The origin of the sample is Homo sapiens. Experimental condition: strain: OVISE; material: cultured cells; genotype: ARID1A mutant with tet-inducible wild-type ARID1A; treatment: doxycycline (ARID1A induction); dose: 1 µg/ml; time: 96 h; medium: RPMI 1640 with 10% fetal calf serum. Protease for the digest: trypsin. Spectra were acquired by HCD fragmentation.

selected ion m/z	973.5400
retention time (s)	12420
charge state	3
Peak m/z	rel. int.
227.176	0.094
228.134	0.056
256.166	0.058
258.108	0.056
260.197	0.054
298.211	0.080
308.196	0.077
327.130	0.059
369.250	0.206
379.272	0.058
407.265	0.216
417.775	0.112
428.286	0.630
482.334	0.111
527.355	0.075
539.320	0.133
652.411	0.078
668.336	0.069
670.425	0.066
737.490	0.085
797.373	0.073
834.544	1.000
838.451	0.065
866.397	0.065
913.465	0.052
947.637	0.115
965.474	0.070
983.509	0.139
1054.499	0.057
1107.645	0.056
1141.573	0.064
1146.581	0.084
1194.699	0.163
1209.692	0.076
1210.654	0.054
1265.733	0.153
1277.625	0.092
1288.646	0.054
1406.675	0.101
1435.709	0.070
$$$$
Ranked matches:
- LIAALSTPSQQVQESVASC[Carbamidomethyl]LPPLVPAIK with an M+1 precursor [0.80]
Explained peaks: b2 227.176; QV internal 228.134; IAA internal 256.166; QE internal 258.108; y2 260.197; b3 298.211; LPP internal 308.196; b4 369.250; PPLV internal 407.265; y8++ 417.775; y4 428.286; b5 482.334; y5 527.355; b7-H2O 652.411; PSQQVQ internal 668.336; b7 670.425; y7 737.490; y8 834.544; y9 947.637; y10 1107.645; y11 1194.699; b12 1209.692; y12 1265.733